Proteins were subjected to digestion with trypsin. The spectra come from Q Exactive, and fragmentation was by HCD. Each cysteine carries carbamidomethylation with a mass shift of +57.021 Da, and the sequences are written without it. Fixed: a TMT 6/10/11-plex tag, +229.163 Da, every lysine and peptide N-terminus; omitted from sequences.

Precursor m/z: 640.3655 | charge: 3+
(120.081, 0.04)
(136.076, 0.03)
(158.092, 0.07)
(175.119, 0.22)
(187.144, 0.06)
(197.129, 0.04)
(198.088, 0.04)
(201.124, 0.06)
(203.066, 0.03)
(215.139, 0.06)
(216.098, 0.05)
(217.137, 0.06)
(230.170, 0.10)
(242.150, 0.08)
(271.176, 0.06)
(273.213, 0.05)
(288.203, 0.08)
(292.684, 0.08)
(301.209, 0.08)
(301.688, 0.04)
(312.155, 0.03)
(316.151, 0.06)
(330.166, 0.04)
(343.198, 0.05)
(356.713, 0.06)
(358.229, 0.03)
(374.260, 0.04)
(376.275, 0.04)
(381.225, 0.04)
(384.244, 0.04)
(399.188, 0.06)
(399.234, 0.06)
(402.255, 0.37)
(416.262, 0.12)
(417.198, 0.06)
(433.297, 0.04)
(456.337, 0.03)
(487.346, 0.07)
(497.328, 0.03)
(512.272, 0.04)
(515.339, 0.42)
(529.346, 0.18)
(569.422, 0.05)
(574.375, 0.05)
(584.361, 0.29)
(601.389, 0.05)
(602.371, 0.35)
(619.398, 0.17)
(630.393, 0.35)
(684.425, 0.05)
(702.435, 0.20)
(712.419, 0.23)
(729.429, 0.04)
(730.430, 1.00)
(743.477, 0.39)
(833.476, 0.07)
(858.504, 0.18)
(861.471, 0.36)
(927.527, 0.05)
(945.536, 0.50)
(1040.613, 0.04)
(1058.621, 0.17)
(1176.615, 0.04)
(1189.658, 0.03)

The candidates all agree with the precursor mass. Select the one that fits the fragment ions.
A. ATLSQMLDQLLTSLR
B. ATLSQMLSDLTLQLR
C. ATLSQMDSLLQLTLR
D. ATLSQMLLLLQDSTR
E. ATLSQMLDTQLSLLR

B - ATLSQMLSDLTLQLR. Series b and y, matched ions: 11 for A, 17 for B, 13 for C, 10 for D and 11 for E.

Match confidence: 99%
What each peak is:
y_1-NH3: 158.092
y_1: 175.119
int(TL-CO): 187.144
int(TL-H2O): 197.129
int(SQ-H2O): 198.088
int(LS): 201.124
int(SD): 203.066
int(TL): 215.139
int(SQ): 216.098
tag ion: 230.170
int(LQ): 242.150
y_2-NH3: 271.176
a_1: 273.213
y_2: 288.203
b_1: 301.209
int(DLT-H2O): 312.155
int(LSD): 316.151
int(DLT): 330.166
int(TLQ): 343.198
a_2: 374.260
b_2-H2O: 384.244
y_3-NH3: 399.234
b_2: 402.255
y_3: 416.262
int(SDLT): 417.198
a_3: 487.346
b_3-H2O: 497.328
b_3: 515.339
y_4: 529.346
a_4: 574.375
b_4-H2O: 584.361
b_4: 602.371
y_5: 630.393
a_5: 702.435
b_5-H2O: 712.419
b_5: 730.430
y_6: 743.477
a_6: 833.476
y_7: 858.504
b_6: 861.471
y_8-H2O: 927.527
y_8: 945.536
y_9-H2O: 1040.613
y_9: 1058.621
b_9: 1176.615
y_10: 1189.658